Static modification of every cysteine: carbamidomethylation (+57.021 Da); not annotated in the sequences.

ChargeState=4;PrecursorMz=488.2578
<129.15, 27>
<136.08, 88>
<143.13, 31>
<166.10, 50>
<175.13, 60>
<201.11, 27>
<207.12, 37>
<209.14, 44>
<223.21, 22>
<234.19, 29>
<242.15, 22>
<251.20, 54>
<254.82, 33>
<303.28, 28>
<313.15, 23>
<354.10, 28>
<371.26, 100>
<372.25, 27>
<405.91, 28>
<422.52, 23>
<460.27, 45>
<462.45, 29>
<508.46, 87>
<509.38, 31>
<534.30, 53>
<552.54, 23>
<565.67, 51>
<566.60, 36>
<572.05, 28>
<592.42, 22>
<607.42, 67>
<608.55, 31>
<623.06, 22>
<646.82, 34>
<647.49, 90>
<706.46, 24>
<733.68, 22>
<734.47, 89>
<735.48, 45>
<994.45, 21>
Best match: IHAYEGHDLAHVVHPVR
Estimated probability: 99%
Mods: none; Molecular formula: C88H132N28O23; Bonds covered: 10 of 16; Protein match: Purine nucleoside phosphorylase (MSMEG_1701, A0QT39); Observed mass: 1949.002 Da
What each peak is:
- immonium Y, 136.08
- y1, 175.13
- a2, 223.21
- b2-NH3 or b4-H2O 2+, 234.19
- b2, 251.20
- y4 2+, 254.82
- y3, 371.26
- y3 iso1, 372.25
- y7 2+, 422.52
- b8 2+, 462.45
- y4, 508.46
- y4 iso1, 509.38
- y10 2+, 572.05
- y5, 607.42
- y5 iso1, 608.55
- b11 2+, 623.06
- y6, 706.46
- y13 2+, 733.68

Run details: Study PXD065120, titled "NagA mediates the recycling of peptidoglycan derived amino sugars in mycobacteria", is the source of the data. The sample was sourced from Mycolicibacterium smegmatis. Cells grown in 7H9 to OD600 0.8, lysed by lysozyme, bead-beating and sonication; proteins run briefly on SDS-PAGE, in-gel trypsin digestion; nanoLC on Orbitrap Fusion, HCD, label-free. Experimental condition: material: whole cells; medium: Middlebrook 7H9; time: mid-exponential phase (OD600 0.8); genotype: wild type. For digestion, trypsin was used. The spectra were recorded on Orbitrap Fusion. Expect fragment mass errors of up to 0.5 m/z.